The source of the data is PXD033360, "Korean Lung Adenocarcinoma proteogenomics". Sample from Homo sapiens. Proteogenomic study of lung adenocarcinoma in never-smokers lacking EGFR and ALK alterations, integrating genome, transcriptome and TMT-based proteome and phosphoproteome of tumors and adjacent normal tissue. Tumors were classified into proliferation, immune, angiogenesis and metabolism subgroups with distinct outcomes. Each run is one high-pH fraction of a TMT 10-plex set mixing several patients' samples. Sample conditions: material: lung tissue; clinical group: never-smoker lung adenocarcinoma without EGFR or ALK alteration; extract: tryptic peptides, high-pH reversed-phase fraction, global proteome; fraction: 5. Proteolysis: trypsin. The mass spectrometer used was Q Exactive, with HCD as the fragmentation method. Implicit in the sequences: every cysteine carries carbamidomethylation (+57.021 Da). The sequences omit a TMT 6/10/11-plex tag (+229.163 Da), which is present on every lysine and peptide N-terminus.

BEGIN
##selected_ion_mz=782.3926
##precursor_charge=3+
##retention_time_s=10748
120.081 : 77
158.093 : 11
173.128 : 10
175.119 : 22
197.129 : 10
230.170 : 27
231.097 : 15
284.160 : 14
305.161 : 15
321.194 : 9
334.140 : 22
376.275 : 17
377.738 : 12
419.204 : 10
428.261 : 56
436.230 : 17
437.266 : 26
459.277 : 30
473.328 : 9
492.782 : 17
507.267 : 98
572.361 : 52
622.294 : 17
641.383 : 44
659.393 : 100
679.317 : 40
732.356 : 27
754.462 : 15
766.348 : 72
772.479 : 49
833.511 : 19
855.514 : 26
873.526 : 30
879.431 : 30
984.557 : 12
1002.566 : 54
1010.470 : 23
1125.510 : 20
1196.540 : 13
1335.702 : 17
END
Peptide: AGTLSITEFADMLSGN[Deamidated]AGGFR
Certainty: firm
Modified residues: deamidation on N16 | Precursor mass error: -0.5 ppm | Share of listed intensity explained: 81% | Backbone bonds with an ion: 16 of 20 | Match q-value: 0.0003 | Species: Homo sapiens | Precursor neutral mass: 2344.156 Da
Peak assignments:
mz,ion
175.12,y1+
436.23,y4+
507.27,y5+
622.29,y6+
679.32,y7+
766.35,y8+
879.43,y9+
1010.47,y10+
1125.51,y11+
1196.54,y12+
459.28,b3+
572.36,b4+
659.39,b5+
772.48,b6+
873.53,b7+
1002.57,b8+
1335.70,b11+
158.09,y1-NH3+
305.16,y2-NH3+
419.20,y4-NH3+
641.38,b5-H2O+
754.46,b6-H2O+
855.51,b7-H2O+
984.56,b8-H2O+
231.10,TE internal
334.14,FAD internal
120.08,immonium F
230.17,cleaved tag